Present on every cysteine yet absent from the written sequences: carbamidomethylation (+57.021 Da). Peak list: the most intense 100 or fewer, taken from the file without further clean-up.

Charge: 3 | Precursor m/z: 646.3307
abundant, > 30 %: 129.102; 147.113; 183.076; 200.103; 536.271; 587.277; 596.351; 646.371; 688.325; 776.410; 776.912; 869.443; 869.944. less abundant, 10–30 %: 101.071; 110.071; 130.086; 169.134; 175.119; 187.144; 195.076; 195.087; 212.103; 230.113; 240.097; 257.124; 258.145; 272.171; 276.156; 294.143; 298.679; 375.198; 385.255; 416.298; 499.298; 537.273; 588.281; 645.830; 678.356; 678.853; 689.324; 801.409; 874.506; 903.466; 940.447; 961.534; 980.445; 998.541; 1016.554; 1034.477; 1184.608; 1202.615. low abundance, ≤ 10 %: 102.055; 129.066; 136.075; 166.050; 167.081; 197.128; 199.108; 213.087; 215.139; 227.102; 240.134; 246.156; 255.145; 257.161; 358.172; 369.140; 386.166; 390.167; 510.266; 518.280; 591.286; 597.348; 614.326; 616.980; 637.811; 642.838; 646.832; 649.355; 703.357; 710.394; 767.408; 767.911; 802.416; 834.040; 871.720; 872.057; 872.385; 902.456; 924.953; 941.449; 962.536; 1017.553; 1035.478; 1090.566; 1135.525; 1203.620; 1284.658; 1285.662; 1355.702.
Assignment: AQGEPVAGHESPKIPYEK
Posterior probability: 99%
Modifications: none
Calculated mass: 1935.9690 Da
Mass error: +0.6 ppm
Intensity explained: 52%
Cleavages seen: 12 of 17
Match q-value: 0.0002
From protein: Protein transport protein Sec31A (SEC31A, O94979)
Protein positions: 789-806
Measured neutral mass: 1935.970 Da
Stretches of unproven order: A1-Q2, P5-V6, H9-E10, P12-K13, P15-Y16
Peak assignments:
ion	m/z
y4	536.27
y14(2+)	776.41
y14(2+) M+1	776.91
b2	200.10
y1-H2O	129.10
y16(2+)	869.44
y16(2+) M+1	869.94
b2-NH3	183.08
y1	147.11
imm H	110.07
y12(2+)	678.36
b3	257.12
y2-H2O	258.15
y1-NH3	130.09
y4 M+1	537.27
y12(2+) M+1	678.85
internal PV-CO	169.13
imm Q	101.07
y8	961.53
y2	276.16
b3-NH3	240.10
internal GH	195.09
y7	874.51
imm Y	136.08
internal PYE	390.17
y11	1284.66
internal PV	197.13
internal PVAGHE	591.29
y11(2+)	642.84
y12	1355.70
internal EP	227.10
b4	386.17
internal AG	129.07
y8 M+1	962.54
internal EP-CO	199.11
a4	358.17
y14-H2O(2+)	767.41
y17-NH3(2+)	924.95
imm E	102.06
y5	649.36
y10(2+)	614.33
y11 M+1	1285.66
b4-NH3	369.14
y14-H2O(2+) M+1	767.91

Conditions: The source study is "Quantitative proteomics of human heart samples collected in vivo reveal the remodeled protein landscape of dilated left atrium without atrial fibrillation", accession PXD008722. Sample organism: Homo sapiens. The sample: material: right atrium biopsy; clinical group: mitral valve regurgitation; fraction: 9. The digesting enzyme was trypsin. These are HCD spectra acquired on Q Exactive.